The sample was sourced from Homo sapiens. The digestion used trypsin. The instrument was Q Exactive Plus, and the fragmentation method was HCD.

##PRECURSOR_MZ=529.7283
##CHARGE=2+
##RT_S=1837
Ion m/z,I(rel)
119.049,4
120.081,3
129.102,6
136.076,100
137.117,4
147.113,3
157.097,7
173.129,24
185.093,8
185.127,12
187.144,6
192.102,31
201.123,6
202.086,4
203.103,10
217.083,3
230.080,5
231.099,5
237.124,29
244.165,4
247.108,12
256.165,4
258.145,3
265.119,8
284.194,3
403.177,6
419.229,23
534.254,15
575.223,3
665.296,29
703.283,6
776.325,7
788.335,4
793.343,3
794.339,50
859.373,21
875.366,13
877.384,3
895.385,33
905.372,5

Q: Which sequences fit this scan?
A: YTEMDYAR(+10)
Est. probability: 0.99

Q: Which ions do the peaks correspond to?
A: 185.127 -> y1; 256.165 -> y2; 419.229 -> y3; 534.254 -> y4; 665.296 -> y5; 794.339 -> y6; 895.385 -> y7; 265.119 -> b2; 776.325 -> y6-H2O; 877.384 -> y7-H2O; 247.108 -> b2-H2O; 237.124 -> a2; 203.103 -> internal-TE-CO; 231.099 -> internal-TE; 136.076 -> imm(Y)

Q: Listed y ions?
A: y1, y2, y3, y4, y5, y6 and y7.

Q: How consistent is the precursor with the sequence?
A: The calculated m/z is 529.7280, so the error is +0.6 ppm.

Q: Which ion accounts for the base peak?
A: mz=136.076; ion=imm(Y); description=the immonium ion of tyrosine